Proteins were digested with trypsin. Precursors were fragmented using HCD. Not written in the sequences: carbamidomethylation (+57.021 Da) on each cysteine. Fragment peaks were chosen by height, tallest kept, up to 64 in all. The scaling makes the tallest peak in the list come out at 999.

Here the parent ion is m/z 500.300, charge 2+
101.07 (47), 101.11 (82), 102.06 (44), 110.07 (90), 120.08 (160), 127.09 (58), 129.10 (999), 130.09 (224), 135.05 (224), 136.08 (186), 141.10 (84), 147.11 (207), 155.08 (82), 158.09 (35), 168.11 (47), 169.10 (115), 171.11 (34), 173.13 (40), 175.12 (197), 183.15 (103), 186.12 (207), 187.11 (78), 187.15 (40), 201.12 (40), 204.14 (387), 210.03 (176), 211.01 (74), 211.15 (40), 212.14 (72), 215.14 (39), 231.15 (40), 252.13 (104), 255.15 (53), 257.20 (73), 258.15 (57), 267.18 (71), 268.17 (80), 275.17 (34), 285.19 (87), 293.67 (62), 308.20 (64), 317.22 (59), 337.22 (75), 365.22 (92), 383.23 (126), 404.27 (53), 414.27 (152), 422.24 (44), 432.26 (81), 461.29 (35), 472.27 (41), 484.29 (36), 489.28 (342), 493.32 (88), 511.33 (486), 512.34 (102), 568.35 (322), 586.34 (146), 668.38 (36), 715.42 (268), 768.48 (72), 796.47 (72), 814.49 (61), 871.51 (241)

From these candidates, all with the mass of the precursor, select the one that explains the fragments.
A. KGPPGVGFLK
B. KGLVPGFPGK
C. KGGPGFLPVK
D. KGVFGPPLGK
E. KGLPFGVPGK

D, KGVFGPPLGK.

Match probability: 0.90
What each peak is:
m/z 101.11: a1
m/z 120.08: imm F
m/z 127.09: internal GP-CO
m/z 129.10: y1-H2O
m/z 130.09: y1-NH3
m/z 147.11: y1
m/z 155.08: internal GP
m/z 168.11: b2-H2O
m/z 169.10: b2-NH3
m/z 171.11: internal LG
m/z 183.15: internal PL-CO
m/z 186.12: b2
m/z 187.11: y2-NH3
m/z 204.14: y2
m/z 211.15: internal PL
m/z 252.13: internal GPP
m/z 257.20: a3
m/z 267.18: b3-H2O
m/z 268.17: b3-NH3
m/z 285.19: b3
m/z 293.67: b6²⁺
m/z 308.20: internal PPL
m/z 317.22: y3
m/z 365.22: internal GPPL
m/z 404.27: a4
m/z 414.27: y4
m/z 432.26: b4
m/z 461.29: a5
m/z 489.28: b5
m/z 511.33: y5
m/z 568.35: y6
m/z 586.34: b6
m/z 715.42: y7
m/z 768.48: a8
m/z 796.47: b8
m/z 814.49: y8
m/z 871.51: y9